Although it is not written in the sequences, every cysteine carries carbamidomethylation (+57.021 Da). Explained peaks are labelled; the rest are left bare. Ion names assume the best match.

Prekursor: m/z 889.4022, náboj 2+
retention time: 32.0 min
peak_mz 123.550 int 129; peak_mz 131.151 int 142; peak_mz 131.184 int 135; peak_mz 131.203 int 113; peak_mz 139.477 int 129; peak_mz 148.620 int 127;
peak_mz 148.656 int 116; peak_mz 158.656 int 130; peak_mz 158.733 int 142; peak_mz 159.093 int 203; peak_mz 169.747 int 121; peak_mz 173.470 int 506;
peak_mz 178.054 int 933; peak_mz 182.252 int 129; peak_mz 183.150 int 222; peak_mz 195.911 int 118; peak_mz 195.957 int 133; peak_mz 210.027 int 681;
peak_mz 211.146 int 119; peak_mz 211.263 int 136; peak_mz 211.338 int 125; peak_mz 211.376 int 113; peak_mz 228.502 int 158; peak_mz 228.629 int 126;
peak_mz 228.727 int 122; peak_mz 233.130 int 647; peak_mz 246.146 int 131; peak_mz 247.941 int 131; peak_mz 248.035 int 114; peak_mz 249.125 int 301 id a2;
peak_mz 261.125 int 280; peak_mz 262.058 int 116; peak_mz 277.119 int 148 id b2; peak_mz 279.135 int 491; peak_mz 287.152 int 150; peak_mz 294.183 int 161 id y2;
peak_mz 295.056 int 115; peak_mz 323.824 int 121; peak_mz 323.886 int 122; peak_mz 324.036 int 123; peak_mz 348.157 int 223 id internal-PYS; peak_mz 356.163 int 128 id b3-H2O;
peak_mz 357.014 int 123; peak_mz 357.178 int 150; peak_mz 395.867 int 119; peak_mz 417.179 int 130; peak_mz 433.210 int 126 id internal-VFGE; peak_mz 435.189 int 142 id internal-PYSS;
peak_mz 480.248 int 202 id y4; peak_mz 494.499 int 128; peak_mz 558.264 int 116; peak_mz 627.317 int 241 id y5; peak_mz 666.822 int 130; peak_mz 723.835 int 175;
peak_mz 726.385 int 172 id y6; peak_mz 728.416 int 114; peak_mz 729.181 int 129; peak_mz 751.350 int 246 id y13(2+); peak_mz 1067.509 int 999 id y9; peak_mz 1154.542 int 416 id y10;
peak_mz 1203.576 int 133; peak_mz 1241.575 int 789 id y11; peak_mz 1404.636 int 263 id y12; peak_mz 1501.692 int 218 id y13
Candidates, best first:
1) EFPYSSPEDVFGEFK - near certain
Elemental formula: C84H112N16O27
Monoisotopic mass: 1776.7883 Da
Precursor error: +0.9 ppm
Matched intensity: 34%
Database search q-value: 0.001
Order taken from the database: E1-F2, P7-D9, G12-E13, F14-K15

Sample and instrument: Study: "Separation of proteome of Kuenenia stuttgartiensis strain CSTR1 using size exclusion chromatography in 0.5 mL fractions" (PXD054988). Sample species: Candidatus Kuenenia stuttgartensis. enzyme=trypsin. The fragmentation method was HCD, and the measurements were made on Orbitrap Fusion.